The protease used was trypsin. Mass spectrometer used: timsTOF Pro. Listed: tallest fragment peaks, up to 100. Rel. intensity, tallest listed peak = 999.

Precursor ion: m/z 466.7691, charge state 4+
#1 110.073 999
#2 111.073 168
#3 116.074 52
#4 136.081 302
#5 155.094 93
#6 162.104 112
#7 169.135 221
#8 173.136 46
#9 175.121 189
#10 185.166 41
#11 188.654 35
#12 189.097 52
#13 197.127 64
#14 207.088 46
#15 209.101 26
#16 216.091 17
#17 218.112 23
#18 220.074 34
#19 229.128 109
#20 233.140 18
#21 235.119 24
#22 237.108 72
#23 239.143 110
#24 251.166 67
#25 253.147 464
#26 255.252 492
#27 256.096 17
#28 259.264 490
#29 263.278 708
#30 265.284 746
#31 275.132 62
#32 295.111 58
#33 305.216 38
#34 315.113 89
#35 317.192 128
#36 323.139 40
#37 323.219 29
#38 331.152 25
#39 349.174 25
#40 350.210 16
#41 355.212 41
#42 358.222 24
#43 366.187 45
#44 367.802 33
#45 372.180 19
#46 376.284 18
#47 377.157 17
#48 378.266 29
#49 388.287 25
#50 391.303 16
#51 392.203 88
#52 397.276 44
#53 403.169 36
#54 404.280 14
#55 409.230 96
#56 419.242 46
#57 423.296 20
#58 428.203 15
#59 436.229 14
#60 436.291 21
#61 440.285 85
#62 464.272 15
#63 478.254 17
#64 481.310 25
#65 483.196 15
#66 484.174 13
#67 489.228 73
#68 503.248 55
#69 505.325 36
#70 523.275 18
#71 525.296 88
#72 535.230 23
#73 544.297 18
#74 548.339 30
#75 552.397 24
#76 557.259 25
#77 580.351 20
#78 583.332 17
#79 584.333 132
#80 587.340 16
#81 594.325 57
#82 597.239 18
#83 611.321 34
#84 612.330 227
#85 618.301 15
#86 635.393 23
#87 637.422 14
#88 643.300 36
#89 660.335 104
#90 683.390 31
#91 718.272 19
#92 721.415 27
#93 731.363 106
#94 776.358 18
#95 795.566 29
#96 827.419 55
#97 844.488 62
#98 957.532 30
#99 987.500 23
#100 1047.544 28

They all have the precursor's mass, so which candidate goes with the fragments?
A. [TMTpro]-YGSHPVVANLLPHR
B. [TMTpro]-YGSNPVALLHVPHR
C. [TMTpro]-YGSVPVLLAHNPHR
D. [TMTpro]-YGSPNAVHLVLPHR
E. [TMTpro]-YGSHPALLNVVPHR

Answer: C
Matched b and y ions per candidate: 5 for A, 4 for B, 9 for C, 4 for D and 5 for E.

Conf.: secure
Annotated peaks: 110.073 immonium H, 175.121 y(1)+, 305.216 whole tag, 366.187 y(6)++, 392.203 y(3)-NH3+, 409.230 y(3)+, 423.296 internal PVLL, 436.229 internal LAHN, 440.285 a(1)+, 523.275 y(4)+, 525.296 b(2)+, 584.333 a(3)+, 594.325 b(3)-H2O+, 612.330 b(3)+, 643.300 y(5)-NH3+, 660.335 y(5)+, 731.363 y(6)+, 827.419 y(7)-NH3+, 957.532 y(8)+